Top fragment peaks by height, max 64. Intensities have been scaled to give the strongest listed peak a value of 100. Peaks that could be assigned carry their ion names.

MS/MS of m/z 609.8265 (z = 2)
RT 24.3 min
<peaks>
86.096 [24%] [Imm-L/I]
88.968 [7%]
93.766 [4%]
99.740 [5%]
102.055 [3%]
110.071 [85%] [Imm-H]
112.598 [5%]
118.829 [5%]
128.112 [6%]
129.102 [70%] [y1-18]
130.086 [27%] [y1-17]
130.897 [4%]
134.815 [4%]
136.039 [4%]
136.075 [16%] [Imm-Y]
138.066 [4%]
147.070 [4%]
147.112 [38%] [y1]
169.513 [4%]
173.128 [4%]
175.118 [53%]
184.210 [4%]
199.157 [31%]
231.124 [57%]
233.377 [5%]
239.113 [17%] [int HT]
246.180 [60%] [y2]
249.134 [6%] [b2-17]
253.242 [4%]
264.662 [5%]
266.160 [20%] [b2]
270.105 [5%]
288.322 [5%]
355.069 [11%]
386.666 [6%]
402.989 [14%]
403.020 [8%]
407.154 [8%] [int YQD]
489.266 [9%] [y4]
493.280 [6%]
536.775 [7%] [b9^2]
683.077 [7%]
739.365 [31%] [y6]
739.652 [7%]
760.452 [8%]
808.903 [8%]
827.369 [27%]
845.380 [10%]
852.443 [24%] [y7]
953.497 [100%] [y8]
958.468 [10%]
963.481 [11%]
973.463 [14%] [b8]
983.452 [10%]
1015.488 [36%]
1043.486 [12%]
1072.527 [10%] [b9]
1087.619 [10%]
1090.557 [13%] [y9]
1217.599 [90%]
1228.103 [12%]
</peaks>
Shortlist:
1) KHTLSYQDVK, probability 0.99
Modified residues: none
Chemical formula: C54H87N15O17
Calculated mass: 1217.6404 Da
Matched intensity: 52%
Protein match: Succinate dehydrogenase [ubiquinone] flavoprotein subunit, mitochondrial (G4LY63)
Protein positions: 610-619

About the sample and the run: Taxon: Schistosoma mansoni. The sample: material: esophageal fragment of adult worm; time: adult, 45 days after mouse infection. Proteins were subjected to digestion with trypsin. Note that the instrument was Q Exactive HF.